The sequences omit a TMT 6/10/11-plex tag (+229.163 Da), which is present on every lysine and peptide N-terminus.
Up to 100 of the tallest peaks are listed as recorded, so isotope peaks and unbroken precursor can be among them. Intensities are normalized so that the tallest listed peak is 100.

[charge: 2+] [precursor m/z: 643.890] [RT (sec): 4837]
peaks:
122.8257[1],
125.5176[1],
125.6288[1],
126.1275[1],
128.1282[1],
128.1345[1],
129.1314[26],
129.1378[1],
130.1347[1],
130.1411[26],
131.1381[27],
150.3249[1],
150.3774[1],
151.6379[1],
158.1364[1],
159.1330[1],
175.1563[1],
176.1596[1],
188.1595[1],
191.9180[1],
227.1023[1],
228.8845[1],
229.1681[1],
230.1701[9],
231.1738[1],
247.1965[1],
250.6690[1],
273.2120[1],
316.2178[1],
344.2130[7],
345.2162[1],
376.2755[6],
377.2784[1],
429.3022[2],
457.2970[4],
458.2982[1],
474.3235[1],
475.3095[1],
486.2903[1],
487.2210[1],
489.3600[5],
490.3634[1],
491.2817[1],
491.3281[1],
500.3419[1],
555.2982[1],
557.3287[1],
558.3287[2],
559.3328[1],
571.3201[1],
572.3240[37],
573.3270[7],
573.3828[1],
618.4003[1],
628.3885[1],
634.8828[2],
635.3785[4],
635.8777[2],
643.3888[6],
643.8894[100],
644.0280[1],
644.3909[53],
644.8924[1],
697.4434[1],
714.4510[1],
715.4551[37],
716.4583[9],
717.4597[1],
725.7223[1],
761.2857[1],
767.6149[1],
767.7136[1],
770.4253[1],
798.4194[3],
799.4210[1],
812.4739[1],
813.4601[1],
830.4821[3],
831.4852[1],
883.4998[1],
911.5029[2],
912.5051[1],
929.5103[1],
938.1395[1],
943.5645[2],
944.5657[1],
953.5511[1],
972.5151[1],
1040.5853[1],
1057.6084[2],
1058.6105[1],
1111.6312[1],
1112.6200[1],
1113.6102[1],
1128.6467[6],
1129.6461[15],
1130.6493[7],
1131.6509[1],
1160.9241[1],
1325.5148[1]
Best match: NLDPELK [0.99]
Modified residues: only the fixed ones; Elemental formula: C52[13C]8H101N11[15N]2O17; Theoretical neutral mass: 1285.7647 Da; Explained intensity: 85%; Measured neutral mass: 1285.765 Da
Peak assignments:
126.1275 reporter ion
128.1282 reporter ion
128.1345 reporter ion
129.1314 reporter ion
129.1378 reporter ion
130.1347 reporter ion
130.1411 reporter ion
131.1381 reporter ion
227.1023 int(PE)
230.1701 whole tag
231.1738 whole tag 13C
316.2178 a1+
344.2130 b1+
345.2162 b1+ 13C
376.2755 y1+
377.2784 y1+ 13C
429.3022 a2+
457.2970 b2+
458.2982 b2+ 13C
489.3600 y2+
490.3634 y2+ 13C
555.2982 b3-NH3+
572.3240 b3+
573.3270 b3+ 13C
618.4003 y3+
634.8828 precursor-H2O++
635.3785 precursor-NH3++
635.8777 precursor-NH3++ 13C
643.8894 precursor++
644.3909 precursor++ 13C
644.8924 precursor++ 13C2
697.4434 y4-H2O+
715.4551 y4+
716.4583 y4+ 13C
717.4597 y4+ 13C2
770.4253 a5+
798.4194 b5+
799.4210 b5+ 13C
812.4739 y5-H2O+
813.4601 y5-NH3+
830.4821 y5+
831.4852 y5+ 13C
911.5029 b6+
912.5051 b6+ 13C
943.5645 y6+
944.5657 y6+ 13C

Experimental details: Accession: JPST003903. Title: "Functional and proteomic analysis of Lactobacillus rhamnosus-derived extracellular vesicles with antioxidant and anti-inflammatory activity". Biological source: Lacticaseibacillus rhamnosus. Digested with trypsin. Dissociation method: HCD.